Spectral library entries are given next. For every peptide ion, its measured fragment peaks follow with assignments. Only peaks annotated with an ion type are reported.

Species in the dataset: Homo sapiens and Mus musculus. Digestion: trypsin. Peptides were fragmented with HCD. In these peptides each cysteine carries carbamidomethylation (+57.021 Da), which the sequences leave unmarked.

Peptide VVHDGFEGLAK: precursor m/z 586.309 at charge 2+
110.071 405 immonium H
120.080 20 immonium F
129.102 132 y1-H2O
130.086 84 y1-NH3
147.113 182 y1
171.149 233 a2
199.144 48 b2
200.139 29 y2-H2O
209.139 13 internal VH-CO
218.149 139 y2
237.135 49 internal VH
253.093 145 internal HD
310.113 15 internal HDG
318.191 22 b3-H2O
331.232 18 y3
336.202 120 b3
352.160 14 internal VHD
388.254 62 y4
451.230 41 b4
457.179 22 internal HDGF
478.236 53 y9-H2O^2
487.240 999 y9^2
517.302 21 y5
527.764 12 y10-H2O^2
536.774 140 y10^2
577.302 12 precursor-H2O^2
655.318 19 b6
664.364 20 y6
721.387 221 y7
784.360 29 b7
818.405 22 y8-H2O
836.413 435 y8
841.383 110 b8
954.466 58 b9
973.471 314 y9
1025.501 32 b10
Assignment confidence: near certain, 99%